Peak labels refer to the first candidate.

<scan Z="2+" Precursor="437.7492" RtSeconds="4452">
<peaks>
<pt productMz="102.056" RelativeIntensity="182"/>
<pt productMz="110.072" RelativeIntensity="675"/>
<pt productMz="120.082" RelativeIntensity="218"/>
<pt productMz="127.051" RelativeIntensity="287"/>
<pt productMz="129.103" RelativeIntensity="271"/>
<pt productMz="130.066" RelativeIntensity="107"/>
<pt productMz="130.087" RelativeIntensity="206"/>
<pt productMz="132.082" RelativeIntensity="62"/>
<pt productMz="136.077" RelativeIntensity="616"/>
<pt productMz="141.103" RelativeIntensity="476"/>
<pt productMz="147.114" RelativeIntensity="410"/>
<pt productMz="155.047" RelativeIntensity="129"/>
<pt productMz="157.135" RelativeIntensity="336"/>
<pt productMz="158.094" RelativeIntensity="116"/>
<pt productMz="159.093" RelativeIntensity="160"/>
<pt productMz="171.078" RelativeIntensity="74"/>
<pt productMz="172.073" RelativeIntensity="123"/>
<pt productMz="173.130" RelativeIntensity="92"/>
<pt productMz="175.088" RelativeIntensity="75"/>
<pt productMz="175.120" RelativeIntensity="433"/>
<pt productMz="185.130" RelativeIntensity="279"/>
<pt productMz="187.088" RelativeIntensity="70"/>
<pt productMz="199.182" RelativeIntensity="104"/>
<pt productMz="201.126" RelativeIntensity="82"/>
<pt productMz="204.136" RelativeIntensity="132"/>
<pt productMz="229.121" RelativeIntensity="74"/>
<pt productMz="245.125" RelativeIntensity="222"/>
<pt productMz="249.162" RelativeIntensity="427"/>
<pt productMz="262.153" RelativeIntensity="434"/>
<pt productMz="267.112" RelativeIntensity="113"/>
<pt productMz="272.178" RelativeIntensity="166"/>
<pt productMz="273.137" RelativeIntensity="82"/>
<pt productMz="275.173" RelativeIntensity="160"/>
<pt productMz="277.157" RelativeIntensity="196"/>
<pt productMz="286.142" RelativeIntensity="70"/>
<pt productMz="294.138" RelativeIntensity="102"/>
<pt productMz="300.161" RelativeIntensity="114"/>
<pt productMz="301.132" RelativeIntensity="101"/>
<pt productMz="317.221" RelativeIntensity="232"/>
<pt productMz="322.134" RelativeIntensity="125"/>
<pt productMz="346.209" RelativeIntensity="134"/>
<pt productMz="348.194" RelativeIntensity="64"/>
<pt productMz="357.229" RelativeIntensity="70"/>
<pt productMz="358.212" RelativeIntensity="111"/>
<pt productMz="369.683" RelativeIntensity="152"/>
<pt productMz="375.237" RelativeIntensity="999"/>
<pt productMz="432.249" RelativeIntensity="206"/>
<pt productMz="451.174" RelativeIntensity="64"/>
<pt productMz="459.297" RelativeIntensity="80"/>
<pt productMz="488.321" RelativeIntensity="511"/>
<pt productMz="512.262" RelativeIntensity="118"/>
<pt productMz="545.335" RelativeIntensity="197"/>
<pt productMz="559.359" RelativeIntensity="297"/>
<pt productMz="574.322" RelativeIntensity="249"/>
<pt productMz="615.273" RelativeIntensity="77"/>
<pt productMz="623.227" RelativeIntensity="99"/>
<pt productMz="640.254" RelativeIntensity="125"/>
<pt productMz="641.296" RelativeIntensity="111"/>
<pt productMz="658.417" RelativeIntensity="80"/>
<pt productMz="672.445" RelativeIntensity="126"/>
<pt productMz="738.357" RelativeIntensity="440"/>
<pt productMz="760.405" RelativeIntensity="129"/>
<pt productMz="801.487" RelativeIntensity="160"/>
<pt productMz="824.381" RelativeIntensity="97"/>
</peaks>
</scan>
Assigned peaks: y1 +K 147.114 | y3 +GI 317.221 | y4 +D 432.249 | y5 +L 545.335 | y6 +L 658.417 | y1-H2O 129.103 | y1-NH3 130.087 | a1 102.056
Best candidate: ESLLDGIK
ID confidence: very likely, 90%
PTMs: none
Error: +3.5 ppm
Explained intensity: 14%
Bond coverage: 5 of 7
Organism: Bombyx mori
Probably mixed in: LWDLAAGK/2 at m/z 437.25, with y2 204.136 | y3 275.173 | y4 346.209 | y5 459.297 | y6 574.322 | y7 760.405

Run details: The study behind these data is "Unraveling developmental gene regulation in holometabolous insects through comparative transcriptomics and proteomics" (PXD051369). Organism of origin: Bombyx mori. Recorded for this sample: material: whole animal; time: egg, freshly laid (white); stage: egg. Digestion: trypsin. The mass spectrometer used was Orbitrap Exploris 480, with HCD as the fragmentation method.